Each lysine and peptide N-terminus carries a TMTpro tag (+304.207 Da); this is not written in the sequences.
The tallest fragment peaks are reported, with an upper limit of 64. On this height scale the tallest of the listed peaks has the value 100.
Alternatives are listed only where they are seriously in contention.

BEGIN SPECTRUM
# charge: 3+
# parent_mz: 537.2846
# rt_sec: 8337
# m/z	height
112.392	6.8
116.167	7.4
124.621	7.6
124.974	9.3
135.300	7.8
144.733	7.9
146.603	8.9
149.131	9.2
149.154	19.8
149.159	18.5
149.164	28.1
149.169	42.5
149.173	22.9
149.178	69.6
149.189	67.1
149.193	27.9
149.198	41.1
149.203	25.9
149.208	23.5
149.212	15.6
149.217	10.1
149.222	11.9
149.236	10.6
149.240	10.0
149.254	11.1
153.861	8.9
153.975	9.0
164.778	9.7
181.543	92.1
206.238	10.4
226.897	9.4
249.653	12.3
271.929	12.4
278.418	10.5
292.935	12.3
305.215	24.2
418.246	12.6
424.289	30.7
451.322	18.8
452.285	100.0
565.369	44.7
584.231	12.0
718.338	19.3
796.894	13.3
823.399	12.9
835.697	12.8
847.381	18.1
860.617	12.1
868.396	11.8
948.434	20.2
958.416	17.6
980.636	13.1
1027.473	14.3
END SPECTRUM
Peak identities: 305.215 intact tag; 424.289 a1; 452.285 b1; 565.369 b2; 718.338 y6; 847.381 y7; 948.434 y8; 1027.473 y9-18
Likeliest peptide: FLPTELREDEG (firm)
Modified residues: only the fixed ones
Calculated monoisotopic mass: 1608.8320 Da
Error: -0.0 ppm
Bond coverage: 5 of 10
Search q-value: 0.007
Protein match: Talin 2 (Tln2, A0A1L1SQ51)
Protein's organism: Mus musculus
Measured neutral mass: 1608.832 Da

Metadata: The specimen is from Mus musculus. Recorded for this sample: strain: Ts65Dn x B6C3F1 offspring; material: cerebral cortex synaptic fraction; extract: Triton-insoluble synaptic fraction. The peptides result from digestion with trypsin. Acquisition instrument: Orbitrap Fusion.